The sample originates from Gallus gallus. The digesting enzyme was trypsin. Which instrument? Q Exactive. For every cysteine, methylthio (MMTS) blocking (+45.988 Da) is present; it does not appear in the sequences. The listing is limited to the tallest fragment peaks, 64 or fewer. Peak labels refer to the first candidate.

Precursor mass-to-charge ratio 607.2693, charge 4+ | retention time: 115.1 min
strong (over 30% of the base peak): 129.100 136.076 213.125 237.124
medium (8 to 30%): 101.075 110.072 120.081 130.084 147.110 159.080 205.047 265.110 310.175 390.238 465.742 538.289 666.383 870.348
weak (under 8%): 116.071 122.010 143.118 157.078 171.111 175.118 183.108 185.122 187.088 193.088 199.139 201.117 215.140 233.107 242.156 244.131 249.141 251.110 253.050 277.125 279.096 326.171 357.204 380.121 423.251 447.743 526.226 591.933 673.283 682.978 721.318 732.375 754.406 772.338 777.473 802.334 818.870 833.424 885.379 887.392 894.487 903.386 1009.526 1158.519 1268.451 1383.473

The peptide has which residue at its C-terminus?
Lysine, i.e. K.

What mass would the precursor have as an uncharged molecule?
The calculation (m/z − 1.00728) × 4 returns 2425.048 Da.

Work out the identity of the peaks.
| m/z | ion |
|---|---|
| 237.12 | a2 |
| 136.08 | immonium Y |
| 147.11 | y1 |
| 120.08 | immonium F |
| 110.07 | immonium H |
| 130.08 | y1-NH3 |
| 666.38 | y5 |
| 310.18 | y2 |
| 538.29 | y4 |
| 390.24 | y6++ |
| 887.39 | y14++ |
| 1009.53 | y8 |
| 721.32 | y18+++ |
| 1158.52 | y9 |
| 279.10 | int. YD |
| 591.93 | y14+++ |
| 818.87 | y13++ |
| 894.49 | y7 |
| 682.98 | y17+++ |
| 244.13 | int. KD |
| 447.74 | y7++ |
| 772.34 | b7-H2O |

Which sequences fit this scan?
TYDATTHFETTCDDIKDIYK (confidence 99%)

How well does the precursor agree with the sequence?
The calculated value is m/z 607.2686, and the resulting error is +1.1 ppm.

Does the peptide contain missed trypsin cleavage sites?
1 altogether: after K16.

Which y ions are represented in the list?
y1, y2, y4, y5, y6, y7, y8, y9, y13, y14, y17 and y18.